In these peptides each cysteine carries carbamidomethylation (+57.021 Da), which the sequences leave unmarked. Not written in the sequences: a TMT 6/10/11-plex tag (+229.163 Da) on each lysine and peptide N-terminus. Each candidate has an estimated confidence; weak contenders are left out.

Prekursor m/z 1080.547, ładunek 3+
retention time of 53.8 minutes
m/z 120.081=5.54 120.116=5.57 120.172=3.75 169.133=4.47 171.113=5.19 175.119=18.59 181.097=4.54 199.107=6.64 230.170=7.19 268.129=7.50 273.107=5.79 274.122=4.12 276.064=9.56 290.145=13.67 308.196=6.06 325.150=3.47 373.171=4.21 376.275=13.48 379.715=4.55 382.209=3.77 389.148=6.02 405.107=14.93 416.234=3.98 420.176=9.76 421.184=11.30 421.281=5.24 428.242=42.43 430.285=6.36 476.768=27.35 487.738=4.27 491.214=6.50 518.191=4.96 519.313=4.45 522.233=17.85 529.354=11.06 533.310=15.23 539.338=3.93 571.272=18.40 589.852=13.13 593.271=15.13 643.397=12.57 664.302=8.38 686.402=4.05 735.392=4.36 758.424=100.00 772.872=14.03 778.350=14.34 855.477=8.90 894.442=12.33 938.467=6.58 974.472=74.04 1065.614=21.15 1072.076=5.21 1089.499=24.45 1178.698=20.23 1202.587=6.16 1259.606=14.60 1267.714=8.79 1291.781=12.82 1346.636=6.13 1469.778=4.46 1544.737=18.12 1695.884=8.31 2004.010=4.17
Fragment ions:
m/z 171.113: internal-GL
m/z 175.119: y1
m/z 181.097: internal-PT-H2O
m/z 199.107: internal-PT
m/z 230.170: cleaved tag
m/z 274.122: internal-LC
m/z 276.064: internal-CD
m/z 290.145: y2
m/z 308.196: internal-PPL
m/z 373.171: internal-SGLD
m/z 382.209: internal-PVNA
m/z 389.148: internal-LCD
m/z 405.107: internal-CDE
m/z 421.184: y3
m/z 421.281: internal-PPLL
m/z 430.285: b2
m/z 487.738: y9(2+)
m/z 518.191: internal-LCDE
m/z 522.233: y4
m/z 529.354: b3
m/z 571.272: internal-PTSGLD
m/z 593.271: y5
m/z 643.397: b4
m/z 664.302: y6
m/z 758.424: b5
m/z 772.872: y15(2+)
m/z 778.350: y7
m/z 855.477: b6
m/z 974.472: y9
m/z 1065.614: b8
m/z 1089.499: y10
m/z 1178.698: b9
m/z 1202.587: y11
m/z 1259.606: y12
m/z 1291.781: b10
m/z 1346.636: y13
m/z 1544.737: y15
m/z 1695.884: b13
Shortlist:
#1 SIVNDPPLLLCDEPTSGLDPVNAATMDR [secure]
Mods: only the fixed ones
Calculated monoisotopic mass: 3238.6053 Da
Cleavages seen: 21 of 27
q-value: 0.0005
Precursor neutral mass: 3238.619 Da

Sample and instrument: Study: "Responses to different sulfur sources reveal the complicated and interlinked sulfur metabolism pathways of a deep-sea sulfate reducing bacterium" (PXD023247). The sample is from Oceanidesulfovibrio marinus. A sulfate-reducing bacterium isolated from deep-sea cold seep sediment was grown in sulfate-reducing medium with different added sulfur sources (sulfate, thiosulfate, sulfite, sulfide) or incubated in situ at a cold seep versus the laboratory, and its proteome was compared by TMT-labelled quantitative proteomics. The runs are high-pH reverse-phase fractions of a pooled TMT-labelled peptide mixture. Sample conditions: run type: fraction series; strain: CS1; material: cells. The proteins were cleaved with trypsin. For these measurements the instrument was Q Exactive Plus and fragmentation was done by HCD.